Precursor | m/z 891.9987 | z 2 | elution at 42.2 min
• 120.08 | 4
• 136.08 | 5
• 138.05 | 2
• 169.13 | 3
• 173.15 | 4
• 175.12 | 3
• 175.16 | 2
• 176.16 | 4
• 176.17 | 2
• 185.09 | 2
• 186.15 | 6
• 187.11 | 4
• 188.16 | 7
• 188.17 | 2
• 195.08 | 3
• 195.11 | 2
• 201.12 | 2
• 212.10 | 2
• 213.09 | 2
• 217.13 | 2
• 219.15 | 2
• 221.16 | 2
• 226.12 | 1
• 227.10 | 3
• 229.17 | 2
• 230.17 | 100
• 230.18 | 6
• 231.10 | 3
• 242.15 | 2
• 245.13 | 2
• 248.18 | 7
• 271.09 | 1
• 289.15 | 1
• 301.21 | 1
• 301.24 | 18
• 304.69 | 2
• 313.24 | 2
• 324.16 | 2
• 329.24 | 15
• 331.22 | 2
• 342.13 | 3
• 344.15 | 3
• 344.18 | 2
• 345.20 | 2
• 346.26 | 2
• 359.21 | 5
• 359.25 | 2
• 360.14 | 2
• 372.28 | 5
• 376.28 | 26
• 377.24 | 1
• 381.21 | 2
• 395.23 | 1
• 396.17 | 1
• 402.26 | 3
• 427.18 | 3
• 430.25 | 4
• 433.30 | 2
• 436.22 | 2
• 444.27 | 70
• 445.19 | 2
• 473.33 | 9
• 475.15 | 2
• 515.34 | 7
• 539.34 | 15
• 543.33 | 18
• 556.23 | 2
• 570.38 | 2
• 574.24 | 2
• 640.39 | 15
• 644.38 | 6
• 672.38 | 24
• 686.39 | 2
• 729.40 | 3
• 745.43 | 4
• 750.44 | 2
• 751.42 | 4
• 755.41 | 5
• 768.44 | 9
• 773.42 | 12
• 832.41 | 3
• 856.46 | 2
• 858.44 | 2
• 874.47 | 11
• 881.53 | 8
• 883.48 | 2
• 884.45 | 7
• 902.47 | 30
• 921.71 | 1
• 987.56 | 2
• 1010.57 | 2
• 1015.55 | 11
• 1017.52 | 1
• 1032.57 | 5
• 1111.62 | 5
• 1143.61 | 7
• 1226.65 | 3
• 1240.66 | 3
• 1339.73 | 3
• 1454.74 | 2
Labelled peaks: 136.08: imm(Y), 213.09: int. ET-H2O, 230.17: whole tag, 231.10: int. ET, 242.15: int. LQ, 301.24: a_1, 329.24: b_1, 342.13: int. ETE-H2O, 344.15: int. DVE, 344.18: int. TEL, 359.25: y_1-NH3, 360.14: int. ETE, 376.28: y_1, 444.27: b_2, 445.19: int. DVET, 515.34: a_3, 539.34: y_2, 543.33: b_3, 640.39: y_3, 644.38: a_4, 672.38: b_4, 745.43: a_5, 750.44: y_4-H2O, 751.42: y_4-NH3, 755.41: b_5-H2O, 768.44: y_4, 773.42: b_5, 874.47: a_6, 881.53: y_5, 883.48: p-NH3^2, 884.45: b_6-H2O, 902.47: b_6, 987.56: a_7, 1010.57: y_6, 1015.55: b_7, 1111.62: y_7, 1143.61: b_8, 1226.65: b_9-H2O, 1240.66: y_8, 1339.73: y_9, 1454.74: y_10
Proposed peptide: (tmt)-VDVETELQTYK(tmt) (99%)
Modified residues: a TMT 6/10/11-plex tag on the N-terminus and a TMT 6/10/11-plex tag on K11
Elemental formula: C74[13C]8H133N15[15N]2O26
Error: +0.7 ppm
Explained intensity: 74%
Cleavages seen: 10 of 10
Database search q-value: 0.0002
Protein's organism: Rattus norvegicus
Neutral mass: 1781.983 Da
Order not shown by the fragments: none

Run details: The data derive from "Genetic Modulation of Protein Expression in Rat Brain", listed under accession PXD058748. The sample derives from Rattus norvegicus. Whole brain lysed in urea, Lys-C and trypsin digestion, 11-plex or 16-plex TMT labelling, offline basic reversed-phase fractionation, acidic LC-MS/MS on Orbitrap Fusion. Conditions of this sample: material: whole brain. For digestion, trypsin was used. Note that the data were acquired on Orbitrap Fusion with HCD fragmentation.